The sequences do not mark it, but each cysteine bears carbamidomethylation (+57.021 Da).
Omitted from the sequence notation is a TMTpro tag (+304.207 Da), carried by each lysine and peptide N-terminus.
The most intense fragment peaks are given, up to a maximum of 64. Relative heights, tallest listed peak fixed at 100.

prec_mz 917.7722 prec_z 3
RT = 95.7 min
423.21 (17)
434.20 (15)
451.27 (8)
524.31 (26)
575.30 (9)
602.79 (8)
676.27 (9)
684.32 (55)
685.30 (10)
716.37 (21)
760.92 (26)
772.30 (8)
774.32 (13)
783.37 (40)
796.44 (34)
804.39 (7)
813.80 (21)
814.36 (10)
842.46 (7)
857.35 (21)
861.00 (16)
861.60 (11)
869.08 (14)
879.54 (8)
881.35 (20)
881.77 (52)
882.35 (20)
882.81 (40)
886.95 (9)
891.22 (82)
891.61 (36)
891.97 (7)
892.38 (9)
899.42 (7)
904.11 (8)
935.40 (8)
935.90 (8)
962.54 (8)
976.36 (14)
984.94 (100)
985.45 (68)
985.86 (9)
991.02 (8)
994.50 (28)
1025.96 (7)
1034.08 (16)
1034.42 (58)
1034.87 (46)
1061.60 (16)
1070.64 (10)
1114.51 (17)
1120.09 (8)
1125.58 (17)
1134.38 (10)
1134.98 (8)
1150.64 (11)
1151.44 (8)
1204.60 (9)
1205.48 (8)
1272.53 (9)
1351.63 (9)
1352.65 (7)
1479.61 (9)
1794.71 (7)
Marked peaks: 423.21 [y4], 524.31 [y5], 684.32 [y6], 783.37 [y7], 882.35 [y8], 1125.58 [y10], 1272.53 [y11], 879.54 [y15++], 434.20 [b1], 994.50 [b6], 1204.60 [b8], 602.79 [b8++], 1351.63 [b9], 1479.61 [b10], 813.80 [b11++], 935.40 [b13++], 984.94 [b14++], 1034.42 [b15++], 1114.51 [b16++], 1150.64 [y20-H2O++], 774.32 [y13++ or b4-H2O], 976.36 [b6-H2O or b14-H2O++], 685.30 [y6 iso1], 1205.48 [b8 iso1], 1352.65 [b9 iso1]
Leading candidate: EPCTDSPLFQFDQVVCTPHLG
Conf.: 0.99
Chemical formula: C115[13C]7H184N28[15N]2O38S2
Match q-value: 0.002
From protein: D-3-phosphoglycerate dehydrogenase (KY5_5674, A0A291QGG2)
Position in protein: 266-286
Protein's organism: Streptomyces formicae
Neutral mass: 2750.295 Da
Termini: one end was not made by the enzyme
Order taken from the database: P2-S6, P7-L8, D12-Q13, P18-G21

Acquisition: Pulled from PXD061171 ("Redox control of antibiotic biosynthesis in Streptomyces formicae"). Source organism: Streptomyces formicae. Sample conditions: material: whole-cell biomass; medium: SFM agar; time: 5 days growth. Protein digestion was performed with trypsin. Run on Orbitrap Eclipse, fragmented with CID. Fragment tolerance: 0.5 m/z.